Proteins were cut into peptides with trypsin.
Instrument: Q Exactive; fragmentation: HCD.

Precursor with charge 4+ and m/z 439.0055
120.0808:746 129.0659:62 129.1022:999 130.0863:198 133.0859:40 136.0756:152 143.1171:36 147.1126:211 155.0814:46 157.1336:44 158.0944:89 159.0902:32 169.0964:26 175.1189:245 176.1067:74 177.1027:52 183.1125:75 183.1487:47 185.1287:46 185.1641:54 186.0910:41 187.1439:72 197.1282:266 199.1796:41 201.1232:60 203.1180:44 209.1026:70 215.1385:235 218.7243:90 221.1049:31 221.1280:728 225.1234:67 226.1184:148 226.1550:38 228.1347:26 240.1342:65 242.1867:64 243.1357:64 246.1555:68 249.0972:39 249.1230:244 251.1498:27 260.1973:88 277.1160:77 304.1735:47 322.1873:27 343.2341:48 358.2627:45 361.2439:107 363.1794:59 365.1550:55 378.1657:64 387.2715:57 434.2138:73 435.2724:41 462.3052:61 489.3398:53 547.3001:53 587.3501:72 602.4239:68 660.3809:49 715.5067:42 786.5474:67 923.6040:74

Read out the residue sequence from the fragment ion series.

The neutral mass of the precursor (m/z 439.0055, 4+) is 1751.993 Da.

Take water plus a proton (19.018) as the start and read the y series from the C-terminus:
y1 147.1126: +128.0948 = K
y2 260.1973: +113.0847 = L/I
y3 361.2439: +101.0466 = T
y4 489.3398: +128.0959 = K
y5 602.4239: +113.0841 = L/I
y6 715.5067: +113.0828 = L/I
y7 786.5474: +71.0407 = A
y8 923.6040: +137.0566 = H
Taking the last y ion from MH+ leaves 829.40 = a stretch of undetermined residues

From a start of one proton (1.007), the b ions read from the N-terminal end:
b2 249.1230: +248.1157 = a gap, perhaps F + T
b3 378.1657: +129.0427 = E

Joining the ladders at b 378.1657 and y 923.6040: 452.24 = a stretch of undetermined residues

That gives [gap 248.1157]E[gap 452.24]HALLKTLK; these steps do not settle the rest. Leu and Ile weigh the same, so both are written L.

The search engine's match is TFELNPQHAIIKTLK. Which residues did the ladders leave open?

248.1157 Da is TF, whose residues add up to 248.116.
452.24 Da is LNPQ, whose residues add up to 452.238.
Whole peptide: calculated 1751.993 Da, measured 1751.993.

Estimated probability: 99%
Peaks accounted for:
120.08  imm F
129.10  y1-18
130.09  y1-17
147.11  y1
221.13  a2
242.19  y2-18
249.12  b2
260.20  y2
322.19  HAI internal
343.23  y3-18
361.24  y3
363.18  PQH internal
378.17  b3
434.21  PQHA internal
435.27  HAII internal
462.31  y8(2+)
489.34  y4
547.30  PQHAI internal
602.42  y5
660.38  PQHAII internal
715.51  y6
786.55  y7
923.60  y8